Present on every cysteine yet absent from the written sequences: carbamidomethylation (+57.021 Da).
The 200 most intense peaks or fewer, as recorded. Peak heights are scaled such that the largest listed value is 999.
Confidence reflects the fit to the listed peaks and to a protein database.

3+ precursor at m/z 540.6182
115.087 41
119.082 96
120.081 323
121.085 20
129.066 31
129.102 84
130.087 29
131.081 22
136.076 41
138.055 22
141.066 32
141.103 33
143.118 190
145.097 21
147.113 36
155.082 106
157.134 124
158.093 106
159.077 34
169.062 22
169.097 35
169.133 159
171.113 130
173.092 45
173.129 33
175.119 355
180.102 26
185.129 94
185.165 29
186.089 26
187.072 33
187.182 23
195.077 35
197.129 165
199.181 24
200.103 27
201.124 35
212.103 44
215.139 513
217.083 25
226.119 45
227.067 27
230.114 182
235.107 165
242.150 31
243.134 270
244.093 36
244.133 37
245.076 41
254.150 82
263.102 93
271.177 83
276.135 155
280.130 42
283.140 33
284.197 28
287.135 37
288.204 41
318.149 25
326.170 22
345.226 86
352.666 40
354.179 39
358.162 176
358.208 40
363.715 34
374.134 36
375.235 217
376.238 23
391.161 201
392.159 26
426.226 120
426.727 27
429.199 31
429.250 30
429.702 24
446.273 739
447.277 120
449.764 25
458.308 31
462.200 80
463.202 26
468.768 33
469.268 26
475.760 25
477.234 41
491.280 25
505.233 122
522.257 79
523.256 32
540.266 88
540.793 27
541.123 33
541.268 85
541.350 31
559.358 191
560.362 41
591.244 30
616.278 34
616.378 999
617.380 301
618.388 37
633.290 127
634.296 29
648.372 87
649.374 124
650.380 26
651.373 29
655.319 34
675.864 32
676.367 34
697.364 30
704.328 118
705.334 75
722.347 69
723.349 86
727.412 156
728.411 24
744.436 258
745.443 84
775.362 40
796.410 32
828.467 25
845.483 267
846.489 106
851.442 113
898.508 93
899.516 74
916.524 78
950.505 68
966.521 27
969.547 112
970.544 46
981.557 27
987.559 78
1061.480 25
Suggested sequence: LEDFQAATQGIASLR
How sure: 99%
Alternatives: none found
Molecular formula: C70H114N20O24
Matched intensity: 73%
Protein match: Glycine--tRNA ligase beta subunit (glyS, A1AZF8)
Taxon: Paracoccus denitrificans
Neutral mass: 1618.833 Da
Order not shown by the fragments: L1-E2
Peaks accounted for:
616.378 → y6
446.273 → y4
215.139 → a2
175.119 → y1
120.081 → imm F
617.380 → y6 isotope
243.134 → b2
845.483 → y8
744.436 → y7
375.235 → y3
391.161 → int(DFQ)
559.358 → y5
143.118 → int(GI-CO)
230.114 → int(TQ)
358.162 → b3
235.107 → int(DF-CO)
727.412 → y7-NH3
276.135 → int(FQ)
171.113 → int(GI)
633.290 → b5
157.134 → int(IA-CO)
505.233 → b4
447.277 → y4 isotope
704.328 → b6
969.547 → y10-H2O
846.489 → y8 isotope
158.093 → y1-NH3
155.082 → int(AT-H2O)
185.129 → int(IA)
898.508 → y9-H2O
263.102 → int(DF)
745.443 → y7 isotope
271.177 → y2-NH3
462.200 → int(DFQA)
987.559 → y10
916.524 → y9
705.334 → b6 isotope
899.516 → y9-H2O isotope
970.544 → y10-H2O isotope
173.092 → int(AT)
212.103 → int(TQ-H2O)
560.362 → y5 isotope
477.234 → a4
288.204 → y2
245.076 → int(ED)
775.362 → b7
358.208 → y3-NH3
287.135 → int(TQG)
618.388 → y6 2nd isotope
201.124 → int(SL)
159.077 → int(AS)
363.715 → y7-H2O 2+
173.129 → int(SL-CO)
141.066 → int(AS-H2O)
242.150 → int(GIA)
429.250 → y4-NH3
634.296 → b5 isotope
200.103 → int(QA)
227.067 → int(ED-H2O)
463.202 → int(DFQA) isotope
186.089 → int(QG)
217.083 → int(ED-CO)
1061.480 → b10
828.467 → y8-NH3
449.764 → y9-H2O 2+
728.411 → y7-NH3 isotope
376.238 → y3 isotope
131.081 → int(AS-CO)
145.097 → int(AT-CO)
121.085 → imm F isotope

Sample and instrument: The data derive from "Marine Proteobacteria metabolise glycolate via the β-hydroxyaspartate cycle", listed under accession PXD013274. The sample comes from Paracoccus denitrificans PD1222. Experimental condition: strain: PD1222; material: cells; time: mid-exponential phase; extract: SDS lysate, tryptic peptides (SP3). Proteins were proteolysed with trypsin. MS used: Q Exactive.